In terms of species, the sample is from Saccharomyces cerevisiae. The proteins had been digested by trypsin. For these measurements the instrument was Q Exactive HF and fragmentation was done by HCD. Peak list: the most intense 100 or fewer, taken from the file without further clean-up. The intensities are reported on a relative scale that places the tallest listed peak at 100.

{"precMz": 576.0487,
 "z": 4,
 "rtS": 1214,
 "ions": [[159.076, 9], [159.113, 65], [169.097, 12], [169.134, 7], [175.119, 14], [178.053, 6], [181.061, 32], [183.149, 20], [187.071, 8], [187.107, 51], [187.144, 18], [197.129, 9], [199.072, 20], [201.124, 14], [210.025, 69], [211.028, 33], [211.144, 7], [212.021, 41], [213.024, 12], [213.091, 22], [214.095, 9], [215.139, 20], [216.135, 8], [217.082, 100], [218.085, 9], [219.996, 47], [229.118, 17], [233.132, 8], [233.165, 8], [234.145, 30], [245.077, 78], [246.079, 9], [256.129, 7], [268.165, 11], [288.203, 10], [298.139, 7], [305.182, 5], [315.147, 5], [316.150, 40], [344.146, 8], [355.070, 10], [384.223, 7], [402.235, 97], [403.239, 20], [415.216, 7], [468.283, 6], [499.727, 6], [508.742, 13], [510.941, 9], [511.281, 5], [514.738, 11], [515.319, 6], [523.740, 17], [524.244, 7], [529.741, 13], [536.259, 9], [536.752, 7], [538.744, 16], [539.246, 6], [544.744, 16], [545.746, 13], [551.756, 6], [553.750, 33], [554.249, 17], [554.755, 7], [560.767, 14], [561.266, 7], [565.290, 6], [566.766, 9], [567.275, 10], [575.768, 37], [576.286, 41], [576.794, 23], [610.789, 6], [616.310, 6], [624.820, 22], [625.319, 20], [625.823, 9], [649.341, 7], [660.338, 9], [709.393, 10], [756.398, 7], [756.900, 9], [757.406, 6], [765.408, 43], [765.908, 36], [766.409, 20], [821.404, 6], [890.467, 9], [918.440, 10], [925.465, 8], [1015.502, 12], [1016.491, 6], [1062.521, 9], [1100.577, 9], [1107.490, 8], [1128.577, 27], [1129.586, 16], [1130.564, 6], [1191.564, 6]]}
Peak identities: 234.15: y2 +SK | 305.18: y3 +A | 402.24: y4 +P | 515.32: y5 +I | 709.39: y7 +GH | 925.47: y9 +TD | 1062.52: y10 +H | 1191.56: y11 +E | 660.34: y12(2+) +K | 765.41: y14(2+) +PI | 245.08: b2 +DE | 344.15: b3 +V | 216.14: y2-18 | 384.22: y4-18 | 756.40: y14-18(2+) | 756.90: y14-17(2+) | 217.08: a2 | 316.15: a3 | 256.13: int PAS | 415.22: int EVSV | 468.28: int PIKE | 218.09: a2 isotope | 246.08: b2 isotope | 403.24: y4 isotope | 757.41: y14-17(2+) isotope | 765.91: y14(2+) isotope | 766.41: y14(2+) 2nd isotope
Call: DEVSVEIPIKEHTDGHIPASK [99%]
PTMs: none
Chemical formula: C100H161N27O35
Calculated mass: 2300.1648 Da
Share of listed intensity explained: 34%
Protein's organism: Saccharomyces cerevisiae
Observed mass: 2300.166 Da